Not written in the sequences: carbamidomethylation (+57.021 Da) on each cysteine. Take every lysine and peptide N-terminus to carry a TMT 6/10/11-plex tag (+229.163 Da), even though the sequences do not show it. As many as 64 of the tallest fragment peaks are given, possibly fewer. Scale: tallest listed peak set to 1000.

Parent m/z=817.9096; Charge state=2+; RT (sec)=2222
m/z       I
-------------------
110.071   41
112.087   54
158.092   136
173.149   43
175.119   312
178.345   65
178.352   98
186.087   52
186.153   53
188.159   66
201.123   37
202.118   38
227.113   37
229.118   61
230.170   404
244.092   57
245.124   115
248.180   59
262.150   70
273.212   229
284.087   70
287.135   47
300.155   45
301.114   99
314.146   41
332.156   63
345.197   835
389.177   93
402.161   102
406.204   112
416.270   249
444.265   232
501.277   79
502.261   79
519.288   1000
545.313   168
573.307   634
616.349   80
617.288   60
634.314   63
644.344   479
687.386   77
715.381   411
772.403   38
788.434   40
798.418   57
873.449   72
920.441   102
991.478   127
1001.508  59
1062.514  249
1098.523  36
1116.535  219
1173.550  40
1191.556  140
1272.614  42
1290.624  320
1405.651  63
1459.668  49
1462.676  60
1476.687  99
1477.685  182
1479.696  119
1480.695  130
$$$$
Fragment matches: 175.119 y1+, 262.150 y2+, 406.204 y4+, 519.288 y5+, 634.314 y6+, 920.441 y9+, 991.478 y10+, 1062.514 y11+, 1191.556 y12+, 1290.624 y13+, 345.197 b1+, 444.265 b2+, 573.307 b3+, 644.344 b4+, 715.381 b5+, 873.449 b7+, 1001.508 b8+, 1116.535 b9+, 158.092 y1-NH3+, 245.124 y2-NH3+, 332.156 y3-NH3+, 389.177 y4-NH3+, 501.277 y5-H2O+, 502.261 y5-NH3+, 617.288 y6-NH3+, 1173.550 y12-H2O+, 1272.614 y13-H2O+, 798.418 b6-H2O+, 1098.523 b9-H2O+, 416.270 a2+, 545.313 a3+, 616.349 a4+, 687.386 a5+, 186.087 int. GQ, 201.123 int. VE-CO, 229.118 int. VE, 244.092 int. QD, 287.135 int. TGQ, 300.155 int. VEA, 301.114 int. GQD, 402.161 int. TGQD, 112.087 imm(R-NH3), 230.170 intact tag
Plausible peptides:
1) DVEAATGQDLGSSR | 0.99
Monoisotopic mass: 1633.8110 Da
Source protein: UV-stimulated scaffold protein A (UVSSA, Q2YD98)

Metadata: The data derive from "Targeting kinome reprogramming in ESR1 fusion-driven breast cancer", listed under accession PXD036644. Species listed for the study: Homo sapiens and Mus musculus. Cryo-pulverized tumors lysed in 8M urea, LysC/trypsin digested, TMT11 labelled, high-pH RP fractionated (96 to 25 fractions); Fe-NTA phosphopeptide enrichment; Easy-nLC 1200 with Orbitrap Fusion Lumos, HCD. Recorded for this sample: material: patient-derived xenograft tumor; clinical group: ER-positive breast cancer; fraction: 05. Protease for the digest: trypsin. Precursors were fragmented using HCD.